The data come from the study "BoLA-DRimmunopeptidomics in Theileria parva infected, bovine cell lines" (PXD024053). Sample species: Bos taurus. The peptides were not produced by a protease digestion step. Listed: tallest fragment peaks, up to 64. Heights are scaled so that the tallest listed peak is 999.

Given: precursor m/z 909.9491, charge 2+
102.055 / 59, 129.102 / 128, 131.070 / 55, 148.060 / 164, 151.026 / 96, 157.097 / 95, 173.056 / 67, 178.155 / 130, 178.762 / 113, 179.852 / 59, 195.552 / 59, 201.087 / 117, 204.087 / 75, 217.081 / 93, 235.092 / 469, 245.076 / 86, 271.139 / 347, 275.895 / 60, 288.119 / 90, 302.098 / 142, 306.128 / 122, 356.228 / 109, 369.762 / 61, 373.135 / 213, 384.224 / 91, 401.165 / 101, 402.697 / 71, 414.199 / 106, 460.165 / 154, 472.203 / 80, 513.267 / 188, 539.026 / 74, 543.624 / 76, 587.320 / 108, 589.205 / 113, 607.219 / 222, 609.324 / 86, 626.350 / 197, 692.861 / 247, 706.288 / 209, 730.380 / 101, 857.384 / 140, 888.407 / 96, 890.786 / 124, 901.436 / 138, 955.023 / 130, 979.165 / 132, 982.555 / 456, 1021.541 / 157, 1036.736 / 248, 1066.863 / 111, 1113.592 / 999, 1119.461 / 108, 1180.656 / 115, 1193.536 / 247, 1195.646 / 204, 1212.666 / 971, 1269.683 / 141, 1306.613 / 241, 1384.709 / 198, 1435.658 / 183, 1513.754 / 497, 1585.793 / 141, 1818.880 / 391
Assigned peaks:
- imm(E), 102.055
- a2+, 129.102
- y1+, 148.060
- b2+, 157.097
- internal GD, 173.056
- internal EA, 201.087
- y2-H2O+, 217.081
- y2+, 235.092
- internal DE, 245.076
- b3+, 271.139
- y3-H2O+, 288.119
- internal GDE, 302.098
- y3+, 306.128
- a4+, 356.228
- internal GDEA, 373.135
- b4+, 384.224
- internal VGDE, 401.165
- internal GNIE, 414.199
- b5+, 513.267
- y6-H2O+, 589.205
- y6+, 607.219
- b6-NH3+, 609.324
- b6+, 626.350
- b13++, 692.861
- y7+, 706.288
- prec-NH3++, 901.436
- b9+, 982.555
- b10+, 1113.592
- y11+, 1193.536
- b11-NH3+, 1195.646
- b11+, 1212.666
- b12+, 1269.683
- y12+, 1306.613
- b13+, 1384.709
- y13+, 1435.658
- b14+, 1513.754
- prec+, 1818.880
Sequence: VGNIEIKDLMVGDEASE - 0.99
Chemical formula: C76H127N19O30S | Monoisotopic mass: 1817.8717 Da | Precursor error: +6.6 ppm | Intensity explained: 75% | Bonds covered: 13 of 16 | Source protein: Actin-related protein 2 (ACTR2, A7MB62) | Neutral mass: 1817.884 Da | Residues whose order the peaks leave open: V1-G2, K7-L9